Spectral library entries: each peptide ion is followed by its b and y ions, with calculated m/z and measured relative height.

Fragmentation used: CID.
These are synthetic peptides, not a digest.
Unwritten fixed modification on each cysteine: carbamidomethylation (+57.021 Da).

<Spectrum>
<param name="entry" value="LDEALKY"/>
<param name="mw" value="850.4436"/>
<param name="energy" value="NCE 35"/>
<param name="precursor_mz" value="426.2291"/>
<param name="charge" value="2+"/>
<mzs>182.081 229.118 310.176 312.174 335.692 358.161 369.687 429.198 494.297 542.282 623.340 670.377 738.367</mzs>
<intensities>47.0 60.0 31.0 1.0 4.0 13.0 3.0 2.0 31.0 40.0 100.0 43.0 27.0</intensities>
<ann>"y1" "b2" "y2" "y5++" "b6++" "b3" "y6++" "b4" "y4" "b5" "y5" "b6" "y6"</ann>
</Spectrum>

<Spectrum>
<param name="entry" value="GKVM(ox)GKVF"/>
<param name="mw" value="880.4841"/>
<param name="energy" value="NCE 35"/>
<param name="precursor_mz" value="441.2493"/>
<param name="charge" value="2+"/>
<mzs>166.086 186.124 265.155 285.192 348.691 358.710 393.250 412.739 432.228 450.271 489.249 597.307 617.344 696.375 716.412</mzs>
<intensities>19.0 16.0 8.0 8.0 5.0 35.0 3.0 8.0 100.0 2.0 1.0 9.0 13.0 18.0 16.0</intensities>
<ann>"y1" "b2" "y2" "b3" "y6++" "b7++" "y3" "y7++" "b4" "y4" "b5" "y5" "b6" "y6" "b7"</ann>
</Spectrum>

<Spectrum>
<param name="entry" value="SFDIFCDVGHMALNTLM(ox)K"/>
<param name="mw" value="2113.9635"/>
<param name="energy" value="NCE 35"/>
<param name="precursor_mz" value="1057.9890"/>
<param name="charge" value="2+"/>
<mzs>350.135 407.232 463.219 508.280 589.750 610.287 622.323 735.407 753.349 770.318 806.444 826.883 854.877 883.425 885.345 911.419 937.485 940.939 984.413 984.936 1014.473 1041.435 1074.543 1131.565 1178.494 1230.633 1309.534 1345.660 1380.571 1493.655 1505.691 1607.698 1652.759 1708.746 1821.830</mzs>
<intensities>20.0 20.0 20.0 30.0 10.0 10.0 30.0 30.0 30.0 10.0 90.0 20.0 30.0 90.0 20.0 50.0 60.0 30.0 50.0 40.0 80.0 50.0 30.0 100.0 30.0 60.0 50.0 50.0 60.0 60.0 20.0 30.0 20.0 10.0 20.0</intensities>
<ann>"b3" "y3" "b4" "y4" "b10++" "b5" "y5" "y6" "y13++" "b6" "y7" "y14++" "b15++" "y15++" "b7" "b16++" "y8" "y16++" "b8" "b17++" "y17++" "b9" "y9" "y10" "b10" "y11" "b11" "y12" "b12" "b13" "y13" "b14" "y14" "b15" "b16"</ann>
</Spectrum>

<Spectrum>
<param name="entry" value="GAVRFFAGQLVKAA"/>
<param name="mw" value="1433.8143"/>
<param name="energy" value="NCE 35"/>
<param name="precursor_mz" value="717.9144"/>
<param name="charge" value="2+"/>
<mzs>228.134 289.187 384.235 388.255 467.748 501.340 524.290 531.304 573.825 604.351 629.398 637.872 653.885 673.391 678.372 686.420 689.404 749.409 757.457 806.431 934.489 1047.573 1146.642 1274.737</mzs>
<intensities>2.0 7.0 2.0 2.0 5.0 4.0 18.0 2.0 5.0 1.0 4.0 5.0 2.0 100.0 5.0 7.0 2.0 7.0 2.0 2.0 15.0 24.0 65.0 1.0</intensities>
<ann>"b3" "y3" "b4" "y4" "b9++" "y5" "b10++" "b5" "b11++" "y11++" "y6" "b12++" "y12++" "b13++" "b6" "y7" "y13++" "b7" "y8" "b8" "b9" "b10" "b11" "b12"</ann>
</Spectrum>

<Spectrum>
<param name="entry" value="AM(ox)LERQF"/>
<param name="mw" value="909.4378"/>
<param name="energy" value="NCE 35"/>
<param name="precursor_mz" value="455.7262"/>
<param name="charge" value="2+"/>
<mzs>166.086 219.080 294.145 309.157 332.164 346.690 373.187 420.208 450.246 461.206 579.289 617.308 692.373 745.366</mzs>
<intensities>7.0 39.0 4.0 1.0 15.0 2.0 27.0 19.0 14.0 1.0 33.0 7.0 100.0 16.0</intensities>
<ann>"y1" "b2" "y2" "b5++" "b3" "y5++" "b6++" "y6++" "y3" "b4" "y4" "b5" "y5" "b6"</ann>
</Spectrum>

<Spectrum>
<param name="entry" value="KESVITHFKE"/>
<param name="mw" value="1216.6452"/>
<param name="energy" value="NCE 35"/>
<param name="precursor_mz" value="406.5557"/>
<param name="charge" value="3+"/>
<mzs>129.576 148.060 222.626 258.145 276.155 280.645 329.692 331.169 345.177 387.711 398.222 423.224 437.245 444.245 471.756 480.761 535.803 545.282 557.329 560.283 658.377 661.330 774.414 795.436 873.483 942.504</mzs>
<intensities>4.6 13.8 1.5 3.1 18.5 30.8 10.8 29.2 3.1 21.5 10.8 32.3 7.7 18.5 10.8 46.1 100.0 100.0 21.5 38.5 6.2 33.8 12.3 3.1 3.1 4.6</intensities>
<ann>"b2++" "y1" "b4++" "b2" "y2" "y4++" "b6++" "y5++" "b3" "y6++" "b7++" "y3" "y7++" "b4" "b8++" "y8++" "b9++" "y9++" "b5" "y4" "b6" "y5" "y6" "b7" "y7" "b8"</ann>
</Spectrum>

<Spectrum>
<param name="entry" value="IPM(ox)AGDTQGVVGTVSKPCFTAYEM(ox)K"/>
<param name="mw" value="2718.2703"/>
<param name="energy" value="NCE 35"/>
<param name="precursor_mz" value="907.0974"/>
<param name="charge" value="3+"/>
<mzs>294.148 429.217 486.238 581.749 586.254 601.265 645.797 657.291 689.312 738.847 758.339 779.401 789.371 817.881 827.927 830.371 867.415 887.393 916.950 945.460 981.477 986.461 1009.490 1032.000 1060.014 1065.438 1067.519 1085.530 1117.527 1142.551 1146.038 1162.491 1181.556 1213.572 1243.599 1255.074 1287.090 1290.586 1303.600 1342.667 1377.618 1429.699</mzs>
<intensities>10.5 10.5 5.3 15.8 10.5 26.3 15.8 10.5 10.5 10.5 15.8 15.8 36.9 57.9 31.6 10.5 47.4 36.9 10.5 47.4 10.5 31.6 26.3 42.1 100.0 10.5 10.5 26.3 84.3 10.5 73.7 100.0 84.3 15.8 15.8 68.4 15.8 10.5 10.5 10.5 21.1 10.5</intensities>
<ann>"y2" "b4" "b5" "y9++" "y4" "b6" "y10++" "y5" "y11++" "y12++" "y6" "b16++" "y13++" "y14++" "b17++" "b8" "y15++" "b9" "y16++" "y17++" "b19++" "b10" "y18++" "b20++" "y19++" "y8" "b21++" "b11" "y20++" "b12" "y21++" "y9" "y22++" "b23++" "b13" "y23++" "b24++" "y10" "y24++" "b14" "y11" "b15"</ann>
</Spectrum>

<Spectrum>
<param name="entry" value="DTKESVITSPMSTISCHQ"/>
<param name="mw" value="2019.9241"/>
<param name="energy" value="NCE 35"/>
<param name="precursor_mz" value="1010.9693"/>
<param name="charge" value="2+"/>
<mzs>444.166 474.219 531.198 561.251 624.771 638.808 644.282 660.320 681.313 730.847 745.330 773.404 774.363 789.390 832.362 838.885 869.405 874.452 902.932 937.935 953.456 961.484 963.402 1060.455 1147.487 1189.577 1248.535 1276.609 1361.619 1460.687 1490.741 1547.719 1577.773 1676.762 1737.803</mzs>
<intensities>2.0 4.0 6.0 2.0 3.0 2.0 3.0 10.0 2.0 2.0 8.0 9.0 3.0 1.0 6.0 4.0 2.0 8.0 8.0 39.0 100.0 15.0 3.0 47.0 30.0 3.0 41.0 1.0 40.0 5.0 5.0 7.0 2.0 3.0 2.0</intensities>
<ann>"y3" "b4" "y4" "b5" "y11++" "b12++" "y5" "b6" "y12++" "y13++" "y6" "b7" "y14++" "b15++" "y7" "y15++" "b16++" "b8" "y16++" "b17++" "y17++" "b9" "y8" "y9" "y10" "b11" "y11" "b12" "y12" "y13" "b14" "y14" "b15" "y15" "b16"</ann>
</Spectrum>

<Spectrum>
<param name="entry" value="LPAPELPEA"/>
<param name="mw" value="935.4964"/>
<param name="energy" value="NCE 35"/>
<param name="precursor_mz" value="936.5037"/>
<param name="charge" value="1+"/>
<mzs>316.150 379.234 429.234 508.277 621.361 655.330 718.413 726.367 823.420 847.456</mzs>
<intensities>21.0 2.0 8.0 33.0 100.0 66.0 5.0 14.0 9.0 20.0</intensities>
<ann>"y3" "b4" "y4" "b5" "b6" "y6" "b7" "y7" "y8" "b8"</ann>
</Spectrum>

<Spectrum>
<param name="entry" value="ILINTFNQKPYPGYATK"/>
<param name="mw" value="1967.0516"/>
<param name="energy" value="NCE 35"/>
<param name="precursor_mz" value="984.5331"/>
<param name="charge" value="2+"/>
<mzs>319.198 454.302 482.261 539.282 555.350 636.335 702.419 707.362 757.886 799.398 814.907 816.461 825.438 860.956 871.449 896.451 911.480 927.991 944.520 1024.546 1072.615 1152.605 1169.668 1266.648 1332.731 1413.716 1429.784 1486.805 1514.764 1628.807 1649.869 1720.906 1741.891 1821.953</mzs>
<intensities>4.0 1.0 3.0 3.0 2.0 66.0 4.0 3.0 11.0 12.0 24.0 6.0 1.0 2.0 47.0 100.0 5.0 19.0 12.0 27.0 11.0 7.0 2.0 24.0 32.0 17.0 2.0 2.0 10.0 9.0 6.0 4.0 2.0 1.0</intensities>
<ann>"y3" "b4" "y4" "y5" "b5" "y6" "b6" "y12++" "y13++" "y7" "y14++" "b7" "b14++" "b15++" "y15++" "y8" "b16++" "y16++" "b8" "y9" "b9" "y10" "b10" "y11" "b11" "y12" "b12" "b13" "y13" "y14" "b14" "b15" "y15" "b16"</ann>
</Spectrum>